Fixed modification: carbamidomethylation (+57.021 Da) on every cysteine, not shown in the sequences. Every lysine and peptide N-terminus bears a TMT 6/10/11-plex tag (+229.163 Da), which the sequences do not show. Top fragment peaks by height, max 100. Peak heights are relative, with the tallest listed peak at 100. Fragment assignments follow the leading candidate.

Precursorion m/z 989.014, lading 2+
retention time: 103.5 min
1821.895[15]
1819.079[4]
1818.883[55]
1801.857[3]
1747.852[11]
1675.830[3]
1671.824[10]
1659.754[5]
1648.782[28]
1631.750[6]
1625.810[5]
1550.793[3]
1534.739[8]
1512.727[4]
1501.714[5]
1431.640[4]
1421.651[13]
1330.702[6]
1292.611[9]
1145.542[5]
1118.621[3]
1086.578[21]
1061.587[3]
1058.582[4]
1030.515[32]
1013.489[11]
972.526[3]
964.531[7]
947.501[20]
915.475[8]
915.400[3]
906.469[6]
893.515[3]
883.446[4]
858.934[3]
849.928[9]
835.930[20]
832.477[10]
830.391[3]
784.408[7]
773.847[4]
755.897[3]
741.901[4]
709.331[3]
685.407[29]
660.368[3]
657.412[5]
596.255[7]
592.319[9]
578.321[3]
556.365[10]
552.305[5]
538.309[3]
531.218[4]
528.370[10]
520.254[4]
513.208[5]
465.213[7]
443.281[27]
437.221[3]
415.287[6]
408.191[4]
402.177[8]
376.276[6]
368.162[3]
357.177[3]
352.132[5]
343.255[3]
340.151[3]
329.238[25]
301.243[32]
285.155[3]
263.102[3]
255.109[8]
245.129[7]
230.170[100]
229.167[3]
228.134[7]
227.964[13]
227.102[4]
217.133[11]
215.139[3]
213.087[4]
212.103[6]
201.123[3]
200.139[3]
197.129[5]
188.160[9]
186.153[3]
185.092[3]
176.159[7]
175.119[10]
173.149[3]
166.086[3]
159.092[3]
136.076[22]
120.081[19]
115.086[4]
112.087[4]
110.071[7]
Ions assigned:
  112.087 Imm-R-NH3
  120.081 Imm-F
  136.076 Imm-Y
  166.086 y1
  200.139 internal-NI-CO
  217.133 internal-PF-CO
  228.134 internal-NI
  230.170 cleaved tag
  245.129 internal-PF
  263.102 internal-FD
  301.243 a1
  329.238 b1
  352.132 internal-YGM
  357.177 internal-NIE
  368.162 internal-FYG
  408.191 internal-PFY
  415.287 a2
  443.281 b2
  465.213 internal-PFYG
  528.370 a3
  552.305 b7++
  556.365 b3
  592.319 b8-NH3++
  596.255 internal-PFYGM
  657.412 a4
  685.407 b4
  755.897 b10++
  784.408 b11++
  832.477 b5
  849.928 b12++
  906.469 b13++
  947.501 b6
  1013.489 y8-NH3
  1030.515 y8
  1086.578 b7-NH3
  1145.542 y9
  1292.611 y10
  1330.702 b9-NH3
  1421.651 y11
  1534.739 y12
  1550.793 b11-NH3
  1631.750 y13-NH3
  1648.782 y13
Suggested sequence: VNIEFDRPFYGMIF
Match confidence: 99%
Modifications: only the fixed ones
Elemental formula: C92[13C]4H138N19[15N]O23S
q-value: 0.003
Source protein: Dusky-like, isoform A (dyl, Q9VZE0)
Residues: 98-111
Organism: Drosophila melanogaster
Termini: one end was not made by the enzyme
Stretches of unproven order: P8-Y10

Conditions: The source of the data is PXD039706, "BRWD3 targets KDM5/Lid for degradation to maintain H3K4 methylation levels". The biological material was derived from Drosophila melanogaster. Recorded for this sample: material: embryos; time: 18-24 h after egg laying; extract: anti-HA immunoprecipitation; mixed conditions: BRWD3-HA IP and Oregon-R control IP, 3 replicates each. Protein digestion was performed with trypsin. Acquisition details: instrument Orbitrap Fusion, fragmentation HCD.